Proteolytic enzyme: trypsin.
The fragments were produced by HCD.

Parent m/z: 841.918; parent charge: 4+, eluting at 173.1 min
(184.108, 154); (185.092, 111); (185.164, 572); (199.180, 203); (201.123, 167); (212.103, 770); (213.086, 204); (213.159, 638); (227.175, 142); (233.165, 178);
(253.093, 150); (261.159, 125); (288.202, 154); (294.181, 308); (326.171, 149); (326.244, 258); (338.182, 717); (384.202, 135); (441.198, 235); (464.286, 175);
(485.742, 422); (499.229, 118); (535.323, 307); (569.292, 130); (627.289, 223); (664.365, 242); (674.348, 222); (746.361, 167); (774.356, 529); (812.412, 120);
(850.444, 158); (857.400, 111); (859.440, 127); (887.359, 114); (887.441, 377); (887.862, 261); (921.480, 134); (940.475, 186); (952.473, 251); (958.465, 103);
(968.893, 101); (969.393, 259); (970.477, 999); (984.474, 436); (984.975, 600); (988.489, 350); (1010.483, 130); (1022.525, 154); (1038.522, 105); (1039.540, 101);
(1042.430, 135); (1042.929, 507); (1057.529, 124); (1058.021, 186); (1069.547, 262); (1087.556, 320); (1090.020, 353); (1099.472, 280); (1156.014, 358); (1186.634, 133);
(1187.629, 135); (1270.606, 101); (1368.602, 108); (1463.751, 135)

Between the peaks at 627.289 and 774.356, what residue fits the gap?
The gap amounts to 147.067; the matching residue is phenylalanine (F) at residue mass 147.068.

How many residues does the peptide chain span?
The peptide is 30 residues long.

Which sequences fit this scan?
FVHDAGFLTVVPNPDLDKETM[+15.9949]TAWEAGIFK, almost certain

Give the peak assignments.
y(2) = 294.181, internal-PDL = 326.171, b(3) = 384.202, internal-PDLD = 441.198, y(4) = 464.286, b(9)-H2O++ = 485.742, b(4) = 499.229, y(5) = 535.323, internal-PDLDK = 569.292, b(6) = 627.289, y(6) = 664.365, a(7) = 746.361, b(7) = 774.356, y(7) = 850.444, a(8) = 859.440, b(8) = 887.441, y(8) = 921.480, y(17)-CH4SO++ = 952.473, b(9)-H2O = 970.477, y(17)++ = 984.474, y(17)++ isotope = 984.975, b(9) = 988.489, y(9) = 1022.525, y(19)-CH4SO++ = 1058.021, b(10)-H2O = 1069.547, b(10) = 1087.556, y(19)++ = 1090.020, b(11) = 1186.634, b(11) isotope = 1187.629, y(11) = 1270.606, y(13)-CH4SO = 1463.751

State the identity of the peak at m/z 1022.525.
Ion y(9) is the peak at m/z 1022.525: the last 9 residues (TAWEAGIFK), charge 1+.